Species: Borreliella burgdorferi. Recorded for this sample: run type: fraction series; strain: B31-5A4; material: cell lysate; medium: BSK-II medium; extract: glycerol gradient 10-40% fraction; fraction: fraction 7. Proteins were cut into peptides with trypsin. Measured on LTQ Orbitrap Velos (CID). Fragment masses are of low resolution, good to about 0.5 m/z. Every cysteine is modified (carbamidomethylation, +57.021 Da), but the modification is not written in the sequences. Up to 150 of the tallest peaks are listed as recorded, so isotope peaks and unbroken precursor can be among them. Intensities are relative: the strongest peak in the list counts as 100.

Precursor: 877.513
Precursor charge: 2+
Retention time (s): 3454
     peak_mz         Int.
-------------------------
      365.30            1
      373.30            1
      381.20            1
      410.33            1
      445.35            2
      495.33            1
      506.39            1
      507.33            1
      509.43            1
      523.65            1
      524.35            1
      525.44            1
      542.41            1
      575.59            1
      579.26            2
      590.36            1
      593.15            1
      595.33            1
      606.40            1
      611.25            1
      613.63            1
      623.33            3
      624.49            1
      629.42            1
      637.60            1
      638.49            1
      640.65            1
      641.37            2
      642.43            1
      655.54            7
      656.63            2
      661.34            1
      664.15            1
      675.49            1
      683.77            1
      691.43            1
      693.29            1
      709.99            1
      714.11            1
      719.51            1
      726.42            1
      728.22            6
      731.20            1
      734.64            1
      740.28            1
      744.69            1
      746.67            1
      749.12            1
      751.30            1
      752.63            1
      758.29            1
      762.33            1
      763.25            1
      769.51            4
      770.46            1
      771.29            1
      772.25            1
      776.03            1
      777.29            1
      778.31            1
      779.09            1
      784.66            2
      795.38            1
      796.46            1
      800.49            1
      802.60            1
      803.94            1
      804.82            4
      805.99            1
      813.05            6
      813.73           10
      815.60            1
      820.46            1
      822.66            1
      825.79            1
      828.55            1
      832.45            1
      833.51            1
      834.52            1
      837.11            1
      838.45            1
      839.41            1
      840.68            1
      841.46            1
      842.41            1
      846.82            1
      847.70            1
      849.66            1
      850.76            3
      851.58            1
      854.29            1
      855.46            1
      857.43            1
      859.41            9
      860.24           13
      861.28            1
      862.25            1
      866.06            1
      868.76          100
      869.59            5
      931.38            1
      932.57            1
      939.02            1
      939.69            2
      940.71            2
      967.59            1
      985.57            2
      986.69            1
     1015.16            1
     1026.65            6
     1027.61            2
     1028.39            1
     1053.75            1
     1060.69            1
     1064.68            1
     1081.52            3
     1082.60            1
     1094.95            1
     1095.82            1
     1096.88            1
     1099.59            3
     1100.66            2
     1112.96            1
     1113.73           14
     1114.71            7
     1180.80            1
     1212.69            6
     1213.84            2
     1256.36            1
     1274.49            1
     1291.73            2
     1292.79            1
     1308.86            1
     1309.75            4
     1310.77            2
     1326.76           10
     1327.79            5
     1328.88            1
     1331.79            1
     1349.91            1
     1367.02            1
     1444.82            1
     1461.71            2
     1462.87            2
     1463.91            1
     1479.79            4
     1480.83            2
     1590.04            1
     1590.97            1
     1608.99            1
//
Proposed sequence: EGLKNVSSGINPIGIKK 99%
Modified residues: none
Intensity explained: 60%
From protein: Chaperonin GroEL (groEL, P0C923)
Position in protein: 101-117
Measured neutral mass: 1753.011 Da
Residues whose order the peaks leave open: G2-K4, G9-I10, P12-I13, G14-I15
Peaks accounted for: 868.76: precursor-H2O++, 1113.73: y11, 1326.76: y13, 1114.71: y11 isotope, 655.54: y6, 813.05: y16++, 1026.65: y10, 1212.69: y12, 1327.79: y13 isotope, 769.51: y7, 1479.79: b15, 623.33: b6-H2O, 1081.52: b11-H2O, 1099.59: b11, 1461.71: b15-H2O, 939.69: y9, 445.35: y4, 641.37: b6, 985.57: b10, 1480.83: b15 isotope, 1213.84: y12 isotope, 1100.66: b11 isotope, 656.63: y6 isotope, 1027.61: y10 isotope, 940.71: y9 isotope, 770.46: y7 isotope, 624.49: b6-H2O isotope, 986.69: b10 isotope, 642.43: b6 isotope